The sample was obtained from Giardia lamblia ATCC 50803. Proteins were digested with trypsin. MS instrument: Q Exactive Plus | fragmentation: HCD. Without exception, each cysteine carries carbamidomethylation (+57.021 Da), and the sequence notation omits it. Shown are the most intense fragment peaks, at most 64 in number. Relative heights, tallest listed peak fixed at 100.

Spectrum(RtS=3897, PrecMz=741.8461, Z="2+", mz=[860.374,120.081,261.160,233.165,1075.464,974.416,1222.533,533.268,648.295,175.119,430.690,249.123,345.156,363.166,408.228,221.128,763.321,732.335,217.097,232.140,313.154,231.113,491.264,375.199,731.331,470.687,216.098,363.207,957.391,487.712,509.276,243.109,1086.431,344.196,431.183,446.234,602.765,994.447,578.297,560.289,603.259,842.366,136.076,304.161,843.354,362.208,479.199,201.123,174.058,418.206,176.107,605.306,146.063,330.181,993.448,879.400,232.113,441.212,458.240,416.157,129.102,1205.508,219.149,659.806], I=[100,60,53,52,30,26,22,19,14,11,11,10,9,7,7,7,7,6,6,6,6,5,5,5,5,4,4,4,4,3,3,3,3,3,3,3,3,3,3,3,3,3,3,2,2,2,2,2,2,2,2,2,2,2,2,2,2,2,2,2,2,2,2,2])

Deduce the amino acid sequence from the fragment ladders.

Since the precursor at m/z 741.8461 has charge 2+, its neutral mass is 1481.678 Da.

The y series is read from the C-terminus and starts from water plus a proton (19.018):
y1 175.119: +156.101 = R
y2 304.161: +129.042 = E
y3 375.199: +71.038 = A
y4 446.234: +71.035 = A
y5 533.268: +87.034 = S
y6 648.295: +115.027 = D
y7 763.321: +115.026 = D
y8 860.374: +97.053 = P
y9 974.416: +114.042 = N
y10 1075.464: +101.048 = T
y11 1222.533: +147.069 = F
MH+ exceeds the last y ion by 260.15, corresponding to maybe F + L/I; order not shown

b series from the N-terminal end, starting value H+ (1.007):
b2 261.160: +260.153 = maybe F + L/I; order not shown
b3 408.228: +147.068 = F
b4 509.276: +101.048 = T

Partial sequence: [260.153]FTNPDDSAAER.

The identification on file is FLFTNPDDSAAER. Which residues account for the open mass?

260.153 Da is FL, whose residues add up to 260.152.
Total: 1481.679 Da calculated, 1481.678 Da from the precursor.

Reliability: high
Interpreted peaks: {"y8": 860.374, "F immonium": 120.081, "b2": 261.160, "a2": 233.165, "y10": 1075.464, "y9": 974.416, "y11": 1222.533, "y5": 533.268, "y6": 648.295, "y1": 175.119, "y8²⁺": 430.690, "int. FT": 249.123, "int. FTN-H2O": 345.156, "int. FTN": 363.166, "b3": 408.228, "int. FT-CO": 221.128, "y7": 763.321, "int. FT-H2O": 231.113, "b4-H2O": 491.264, "y3": 375.199, "int. TN": 216.098, "y9-NH3": 957.391, "y9²⁺": 487.712, "b4": 509.276, "int. LFT-H2O": 344.196, "y4": 446.234, "y11-H2O²⁺": 602.765, "y11-NH3²⁺": 603.259, "y8-H2O": 842.366, "y2": 304.161, "y8-NH3": 843.354, "int. LFT": 362.208, "y9-NH3²⁺": 479.199, "b5-H2O": 605.306, "y11-NH3": 1205.508}